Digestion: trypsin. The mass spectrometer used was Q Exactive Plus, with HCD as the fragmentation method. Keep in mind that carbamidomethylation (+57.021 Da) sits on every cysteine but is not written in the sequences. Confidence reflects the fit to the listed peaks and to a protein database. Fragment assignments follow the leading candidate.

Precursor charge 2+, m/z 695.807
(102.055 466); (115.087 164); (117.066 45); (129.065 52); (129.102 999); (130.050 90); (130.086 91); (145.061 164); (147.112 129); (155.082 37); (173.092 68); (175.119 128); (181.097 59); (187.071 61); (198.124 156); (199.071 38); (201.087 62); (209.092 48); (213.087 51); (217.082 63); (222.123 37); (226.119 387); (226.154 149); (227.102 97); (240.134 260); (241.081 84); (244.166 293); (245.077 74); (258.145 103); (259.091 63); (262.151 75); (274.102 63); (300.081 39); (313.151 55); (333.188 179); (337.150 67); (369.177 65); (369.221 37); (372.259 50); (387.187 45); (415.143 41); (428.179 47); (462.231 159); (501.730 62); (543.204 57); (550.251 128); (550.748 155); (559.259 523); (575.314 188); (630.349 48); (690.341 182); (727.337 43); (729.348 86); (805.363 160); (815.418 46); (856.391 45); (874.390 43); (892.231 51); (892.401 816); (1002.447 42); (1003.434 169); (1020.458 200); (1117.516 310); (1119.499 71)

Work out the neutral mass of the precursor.
It is 1389.599 Da, since (m/z − 1.00728) × 2 gives that value.

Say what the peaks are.
y1	175.119
y2	262.151
y3	333.188
y4	462.231
y5	575.314
y6	690.341
y7	805.363
y8	892.401
y9	1020.458
y10	1117.516
y10(2+)	559.259
b2	145.061
b3	274.102
y8-H2O	874.390
y9-H2O	1002.447
y9-NH3	1003.434
y9-H2O(2+)	501.730
y10-H2O(2+)	550.251
y10-NH3(2+)	550.748
a2	117.066
int. EA-CO	173.092
int. GE	187.071
int. PQ-CO	198.124
int. EA	201.087
int. EP-H2O	209.092
int. PQ	226.119
int. EP	227.102
int. PQS	313.151
int. PQSD	428.179
int. PQSDD	543.204
immonium E	102.055

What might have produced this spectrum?
SGEPQSDDIEASR
Certainty: very high, 99%

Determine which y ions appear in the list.
y1, y2, y3, y4, y5, y6, y7, y8, y9 and y10.

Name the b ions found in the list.
b2 and b3.

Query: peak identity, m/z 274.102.
That's b3 at m/z 274.102, in other words the first 3 residues (SGE), charge 1+.